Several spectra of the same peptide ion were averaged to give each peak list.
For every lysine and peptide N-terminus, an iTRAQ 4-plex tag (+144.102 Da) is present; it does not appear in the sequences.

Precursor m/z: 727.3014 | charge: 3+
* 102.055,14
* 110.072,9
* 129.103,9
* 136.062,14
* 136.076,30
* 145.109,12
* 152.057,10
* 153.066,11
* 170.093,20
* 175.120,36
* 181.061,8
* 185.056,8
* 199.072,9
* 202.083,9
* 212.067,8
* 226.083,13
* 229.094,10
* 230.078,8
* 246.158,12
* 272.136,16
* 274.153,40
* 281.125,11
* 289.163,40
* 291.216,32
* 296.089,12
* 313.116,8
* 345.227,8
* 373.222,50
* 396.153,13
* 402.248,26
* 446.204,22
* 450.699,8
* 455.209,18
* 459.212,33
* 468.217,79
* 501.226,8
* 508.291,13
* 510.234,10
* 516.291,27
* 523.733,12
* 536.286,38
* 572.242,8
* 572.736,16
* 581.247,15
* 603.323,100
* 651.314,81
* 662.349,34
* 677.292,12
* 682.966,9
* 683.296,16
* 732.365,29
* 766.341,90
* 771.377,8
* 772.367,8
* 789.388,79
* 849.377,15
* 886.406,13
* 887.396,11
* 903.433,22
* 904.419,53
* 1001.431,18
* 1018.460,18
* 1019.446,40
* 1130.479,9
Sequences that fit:
  EVYDDTS(ph)QDNGESNINR (0.65)
  EVYDDT(ph)SQDNGESNINR (0.35)
The fragments leave the site open.
Assigned peaks (best match):
- 175.12: y1 +R
- 289.16: y2 +N
- 402.25: y3 +I
- 516.29: y4 +N
- 603.32: y5 +S
- 732.37: y6 +E
- 789.39: y7 +G
- 903.43: y8 +N
- 1018.46: y9 +D
- 274.15: b1 +E
- 373.22: b2 +V
- 536.29: b3 +Y
- 651.31: b4 +D
- 766.34: b5 +D
- 272.14: y2-NH3
- 771.38: y7-H2O
- 772.37: y7-NH3
- 886.41: y8-NH3
- 1001.43: y9-NH3
- 501.23: y9-NH3²⁺
- 849.38: b6-H2O
- 246.16: a1
- 345.23: a2
- 508.29: a3
- 202.08: SN internal
- 230.08: DN internal
- 102.06: imm E
- 136.08: imm Y
- 145.11: intact tag
- 887.40: y8-NH3+i

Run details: The sample is from Plasmodium falciparum. Fragmented by HCD.